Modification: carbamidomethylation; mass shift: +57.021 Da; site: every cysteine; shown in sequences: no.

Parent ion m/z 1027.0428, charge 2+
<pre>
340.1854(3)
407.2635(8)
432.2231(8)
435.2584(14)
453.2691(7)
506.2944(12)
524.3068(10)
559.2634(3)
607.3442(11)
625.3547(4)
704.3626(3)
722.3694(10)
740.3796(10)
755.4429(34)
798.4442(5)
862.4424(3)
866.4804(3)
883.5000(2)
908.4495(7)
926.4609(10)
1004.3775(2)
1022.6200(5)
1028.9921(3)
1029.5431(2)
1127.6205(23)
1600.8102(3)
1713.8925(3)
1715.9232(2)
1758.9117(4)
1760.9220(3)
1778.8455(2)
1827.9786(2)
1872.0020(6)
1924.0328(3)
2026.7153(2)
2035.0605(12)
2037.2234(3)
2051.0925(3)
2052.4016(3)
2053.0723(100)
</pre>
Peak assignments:
432.2231	y3 +HLY
755.4429	y6 +PLI
883.5000	y7 +Q
1127.6205	y9 +PF
1600.8102	y13
1713.8925	y14 +L
1924.0328	y16 +PL
340.1854	b3 +EPL
453.2691	b4 +L
524.3068	b5 +A
625.3547	b6 +T
740.3796	b7 +D
926.4609	b8 +W
1758.9117	b15
1872.0020	b16 +L
866.4804	y7-NH3
435.2584	b4-H2O
506.2944	b5-H2O
607.3442	b6-H2O
722.3694	b7-H2O
908.4495	b8-H2O
2053.0723	parent
559.2634	internal WPFQ
Sequences that fit:
1) EPLLATDWPFQPLIHLY (confidence 0.99)
Mods: none; Calculated mass: 2052.0720 Da; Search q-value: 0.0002; Protein's organism: Mus musculus; Specificity: one end was not made by the enzyme; Order not shown by the fragments: P2-L3, P9-F10, P12-I14

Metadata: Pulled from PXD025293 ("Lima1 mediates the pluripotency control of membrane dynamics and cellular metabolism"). Biological source: Mus musculus. Conditions of this sample: treatment: proximity-dependent biotinylation of Lima1 interactors; extract: anti-biotin antibody enrichment of biotinylated peptides. enzyme=trypsin. Recorded on timsTOF Pro. These are deconvoluted peaks, so an ion of higher charge, the precursor included, can appear at its 1+ m/z.